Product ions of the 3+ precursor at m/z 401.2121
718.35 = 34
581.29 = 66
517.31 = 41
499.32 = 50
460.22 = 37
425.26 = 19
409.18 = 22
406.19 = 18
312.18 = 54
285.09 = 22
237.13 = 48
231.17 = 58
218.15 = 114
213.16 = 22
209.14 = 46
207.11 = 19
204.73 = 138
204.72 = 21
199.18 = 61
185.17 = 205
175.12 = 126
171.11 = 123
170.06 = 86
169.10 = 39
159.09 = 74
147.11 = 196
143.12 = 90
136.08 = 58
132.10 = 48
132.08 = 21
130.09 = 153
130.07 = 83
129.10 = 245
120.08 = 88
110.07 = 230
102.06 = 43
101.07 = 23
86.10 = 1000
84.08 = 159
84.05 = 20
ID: LVGDVHFSEAK
Confidence in the match: 99%
Other contenders: -
Elemental formula: C54H84N14O17
Theoretical neutral mass: 1200.6139 Da
Precursor error: +0.5 ppm
Explained intensity: 67%
Bond coverage: 5 of 10
Order not fixed by the main ion series: L1-V2, G3-V5, F7-E9
Peaks accounted for:
mz,ion
147.11,y1 +K
218.15,y2 +A
581.29,y5 +FSE
718.35,y6 +H
213.16,b2 +LV
129.10,y1-H2O
130.09,y1-NH3
185.17,a2
209.14,internal VH-CO
237.13,internal VH
409.18,internal GDVH
84.05,Imm-E-H2O
84.08,Imm-K-NH3
86.10,Imm-L/I
102.06,Imm-E
110.07,Imm-H
120.08,Imm-F

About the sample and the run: Digested with trypsin. The mass spectrometer used for acquisition was Q Exactive.